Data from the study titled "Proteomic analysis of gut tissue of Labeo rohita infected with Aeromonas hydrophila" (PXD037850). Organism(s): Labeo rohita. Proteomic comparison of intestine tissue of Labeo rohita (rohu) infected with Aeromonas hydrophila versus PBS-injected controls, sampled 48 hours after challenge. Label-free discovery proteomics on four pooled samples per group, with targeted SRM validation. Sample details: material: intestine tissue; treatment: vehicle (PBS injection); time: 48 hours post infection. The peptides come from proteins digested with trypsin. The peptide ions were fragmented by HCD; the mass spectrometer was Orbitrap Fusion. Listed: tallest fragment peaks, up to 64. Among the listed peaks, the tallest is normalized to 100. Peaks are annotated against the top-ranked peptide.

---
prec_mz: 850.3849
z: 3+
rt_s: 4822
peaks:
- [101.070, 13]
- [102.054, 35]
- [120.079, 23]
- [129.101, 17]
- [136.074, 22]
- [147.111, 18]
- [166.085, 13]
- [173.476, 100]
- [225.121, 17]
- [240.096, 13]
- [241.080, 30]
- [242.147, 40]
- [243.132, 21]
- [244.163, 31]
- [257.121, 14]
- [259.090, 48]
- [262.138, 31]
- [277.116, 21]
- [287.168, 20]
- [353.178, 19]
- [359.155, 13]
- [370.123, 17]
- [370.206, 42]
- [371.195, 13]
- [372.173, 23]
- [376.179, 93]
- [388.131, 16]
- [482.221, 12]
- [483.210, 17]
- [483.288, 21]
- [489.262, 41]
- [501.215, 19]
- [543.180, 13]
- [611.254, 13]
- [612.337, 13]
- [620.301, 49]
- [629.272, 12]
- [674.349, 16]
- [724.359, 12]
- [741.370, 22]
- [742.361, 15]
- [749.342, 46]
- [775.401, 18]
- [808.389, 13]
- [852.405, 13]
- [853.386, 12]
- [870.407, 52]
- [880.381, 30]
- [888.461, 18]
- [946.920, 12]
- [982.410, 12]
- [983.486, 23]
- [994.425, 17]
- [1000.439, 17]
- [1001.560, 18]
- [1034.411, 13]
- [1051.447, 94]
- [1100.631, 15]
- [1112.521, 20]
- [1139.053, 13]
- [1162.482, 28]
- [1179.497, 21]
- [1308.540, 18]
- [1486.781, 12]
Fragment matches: 101.070 [Imm-Q], 102.054 [Imm-E], 129.101 [y(1)-H2O], 147.111 [y(1)], 225.121 [b(2)-NH3], 241.080 [EE-H2O internal], 242.147 [b(2)], 243.132 [LE internal], 257.121 [QQ internal], 259.090 [EE internal], 262.138 [y(2)], 353.178 [b(3)-NH3], 359.155 [y(3)-NH3], 370.123 [EEE-H2O internal], 370.206 [b(3)], 372.173 [LEE internal], 376.179 [y(3)], 388.131 [EEE internal], 483.288 [b(4)], 489.262 [y(4)], 501.215 [LEEE internal], 620.301 [y(5)], 741.370 [b(6)], 749.342 [y(6)], 852.405 [b(7)-H2O], 853.386 [b(7)-NH3], 870.407 [b(7)], 880.381 [y(7)], 983.486 [b(8)], 994.425 [y(8)], 1034.411 [y(9)-NH3], 1051.447 [y(9)], 1162.482 [y(10)-NH3], 1179.497 [y(10)], 1308.540 [y(11)]
Likeliest peptide: IQQLEEELEEEQGNMEMINDK (prob. 99%)
Formula: C104H169N27O43S2 | Calculated mass: 2548.1309 Da | Mass error: +0.8 ppm | Bonds covered: 17 of 20 | Species: Labeo rohita | Order taken from the database: I1-Q2